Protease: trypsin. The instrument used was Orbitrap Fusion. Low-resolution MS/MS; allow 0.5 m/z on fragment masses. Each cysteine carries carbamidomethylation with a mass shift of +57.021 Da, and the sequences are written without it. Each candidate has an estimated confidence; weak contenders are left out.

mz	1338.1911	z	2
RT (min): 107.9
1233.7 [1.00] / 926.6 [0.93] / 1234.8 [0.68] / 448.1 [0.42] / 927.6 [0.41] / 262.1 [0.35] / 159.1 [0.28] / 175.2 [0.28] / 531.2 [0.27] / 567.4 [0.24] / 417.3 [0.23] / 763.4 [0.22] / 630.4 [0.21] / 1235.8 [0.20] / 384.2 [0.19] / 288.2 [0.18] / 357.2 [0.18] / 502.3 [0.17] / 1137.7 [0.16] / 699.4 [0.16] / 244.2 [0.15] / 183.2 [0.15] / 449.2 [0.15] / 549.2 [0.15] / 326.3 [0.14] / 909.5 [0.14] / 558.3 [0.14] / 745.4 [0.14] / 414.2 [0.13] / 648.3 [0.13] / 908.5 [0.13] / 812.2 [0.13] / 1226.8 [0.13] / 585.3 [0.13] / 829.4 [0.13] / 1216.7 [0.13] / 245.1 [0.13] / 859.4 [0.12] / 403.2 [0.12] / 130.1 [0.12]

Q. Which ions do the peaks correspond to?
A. 159.1 imm(W), 175.2 y1, 244.2 b2-H2O, 262.1 b2, 288.2 y2, 417.3 y3, 448.1 b3, 449.2 b3 isotope, 531.2 b4-H2O, 549.2 b4, 630.4 b5-H2O, 648.3 b5, 745.4 b6-H2O, 763.4 b6, 829.4 y7, 859.4 b7-NH3, 908.5 y8-H2O, 909.5 y8-NH3, 926.6 y8, 927.6 y8 isotope, 1216.7 y11-NH3, 1233.7 y11, 1234.8 y11 isotope

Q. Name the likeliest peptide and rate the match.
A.
1) M(ox)NWTVDIPIDQLPPLPPLSDELR: 0.99